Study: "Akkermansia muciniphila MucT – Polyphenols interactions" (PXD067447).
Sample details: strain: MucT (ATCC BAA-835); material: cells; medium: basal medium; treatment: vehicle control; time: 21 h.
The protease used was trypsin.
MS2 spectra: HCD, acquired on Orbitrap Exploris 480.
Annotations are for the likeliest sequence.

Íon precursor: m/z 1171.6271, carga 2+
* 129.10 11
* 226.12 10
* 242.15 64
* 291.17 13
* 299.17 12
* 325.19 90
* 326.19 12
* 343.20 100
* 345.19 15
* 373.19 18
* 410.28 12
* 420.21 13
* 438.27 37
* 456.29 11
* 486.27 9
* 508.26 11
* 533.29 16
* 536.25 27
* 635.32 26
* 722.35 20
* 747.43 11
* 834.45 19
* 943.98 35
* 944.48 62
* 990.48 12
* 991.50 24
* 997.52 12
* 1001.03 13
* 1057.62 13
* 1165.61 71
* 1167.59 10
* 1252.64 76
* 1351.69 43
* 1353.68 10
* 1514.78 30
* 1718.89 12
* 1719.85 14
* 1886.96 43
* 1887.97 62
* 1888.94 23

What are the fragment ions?
291.17 -> y3 +GSK, 420.21 -> y4 +E, 533.29 -> y5 +L, 747.43 -> y7 +TL, 834.45 -> y8 +S, 997.52 -> y9 +Y, 1165.61 -> y11 +PA, 1252.64 -> y12 +S, 1514.78 -> y14 +YV, 1886.96 -> y18, 943.98 -> y18²⁺, 242.15 -> b2 +LQ, 343.20 -> b3 +T, 456.29 -> b4 +L, 129.10 -> y1-H2O, 325.19 -> b3-H2O, 438.27 -> b4-H2O, 226.12 -> int(PAG), 373.19 -> int(PAGF), 536.25 -> int(PAGFY), 635.32 -> int(PAGFYV), 944.48 -> y18²⁺ M+1, 1887.97 -> y18 M+1

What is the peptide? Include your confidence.
LQTLPAGFYVSPAYSTLLEGSK - 0.90

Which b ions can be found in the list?
b2, b3 and b4.

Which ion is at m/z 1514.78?
The annotation at m/z 1514.78 is y14, which stands for the last 14 residues (YVSPAYSTLLEGSK), charge 1+.

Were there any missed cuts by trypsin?
Missed cleavages: none.